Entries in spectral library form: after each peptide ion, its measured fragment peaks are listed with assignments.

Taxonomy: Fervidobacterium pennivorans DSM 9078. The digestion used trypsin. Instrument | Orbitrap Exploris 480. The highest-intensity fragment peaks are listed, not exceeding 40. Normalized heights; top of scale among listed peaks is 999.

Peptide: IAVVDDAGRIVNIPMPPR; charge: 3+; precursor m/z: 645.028
120.08 525
129.10 551
133.04 437
136.08 475
143.12 151
147.11 249
157.13 651 a(2)
167.08 186
175.12 248 y(1)
183.15 171 int(IP-CO)
185.09 193
185.13 999 b(2)
211.14 152 int(IP)
226.56 180
233.10 224
272.17 277 y(2)
276.16 153
284.20 239 b(3)
352.20 155 y(3)-NH3
369.22 174 y(3)
375.22 162
403.11 262
466.26 149
476.25 256
597.32 561 y(5)
651.36 157
652.38 157
660.88 484 y(12)(2+)
718.40 359 y(13)(2+)
722.41 298
759.41 291
775.91 598 y(14)(2+)
825.44 877 y(15)(2+)
869.48 308
874.98 726 y(16)(2+)
910.50 493 y(17)(2+)
980.55 165
1018.60 175
1029.51 243
1303.78 230
Probability correct: 0.99

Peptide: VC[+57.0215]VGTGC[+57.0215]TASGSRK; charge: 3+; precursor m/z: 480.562
129.10 999 y(1)-H2O
130.09 138 y(1)-NH3
133.04 186 immonium C(cam)
136.08 327
143.12 477
147.11 431 y(1)
158.09 136
175.12 772
207.11 148
226.55 924
229.13 471
232.11 437 a(2)
233.13 299
235.11 250
243.08 121
260.11 340 b(2)
276.10 127
306.13 649
333.20 164
334.12 247
371.17 125
394.73 362
416.23 840
447.27 142 y(4)
462.23 179
463.23 314
534.30 337 y(5)
535.31 118
541.26 305 y(11)(2+)
545.34 143
590.79 130 y(12)(2+)
605.34 308 y(6)
660.37 417
701.43 273
706.38 268 y(7)
788.47 235
789.46 129
864.51 163
923.45 200 y(9)
1081.52 146 y(11)
Probability correct: 0.99

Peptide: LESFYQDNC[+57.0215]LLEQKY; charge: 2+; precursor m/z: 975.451
120.08 351 immonium F
129.10 999
136.08 497 immonium Y
147.11 148
175.12 114
207.11 207 int(SF-CO)
215.14 467 a(2)
226.54 269
226.57 190
235.11 147 int(SF)
239.15 140
240.13 267
242.15 109
243.13 857 b(2)
257.16 106 int(QK)
310.18 376 y(2)
312.16 361 b(3)-H2O
330.16 422 b(3)
346.14 108
420.22 125 y(3)-H2O
421.21 214 y(3)-NH3
438.23 172 y(3)
459.22 102 b(4)-H2O
467.25 99
531.27 97
549.26 162 y(4)-H2O
567.28 240 y(4)
680.36 204 y(5)
829.45 153
953.47 100 y(7)
958.47 171
1049.51 156 y(8)-H2O
1067.52 139 y(8)
1182.55 213 y(9)
1293.58 193 y(10)-NH3
1310.59 248 y(10)
1389.72 93
1390.74 116
1473.66 255 y(11)
1707.79 99
Probability correct: 0.99

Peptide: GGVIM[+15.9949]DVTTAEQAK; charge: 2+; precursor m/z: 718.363
120.08 194
129.10 427 y(1)-H2O
136.08 194
147.11 334 y(1)
155.05 195
172.07 822
175.09 176
175.12 246
180.10 321
214.12 999 b(3)
243.11 255
255.11 226
283.10 470
299.21 195 a(4)
327.20 196 b(4)
346.21 181 y(3)
348.17 241
376.15 175 int(IM[+15.9949]D)
423.22 253
462.21 209
475.25 190 y(4)
546.29 212 y(5)
552.27 236
623.30 371
647.34 310 y(6)
694.34 595
748.39 897 y(7)
793.41 206
847.46 360 y(8)
860.44 242
907.45 288
962.48 930 y(9)
1008.50 200
1045.52 551 y(10)-CH4SO
1065.52 692
1087.57 221
1109.52 625 y(10)
1136.56 215
1178.58 235
1193.59 322
Probability correct: 0.90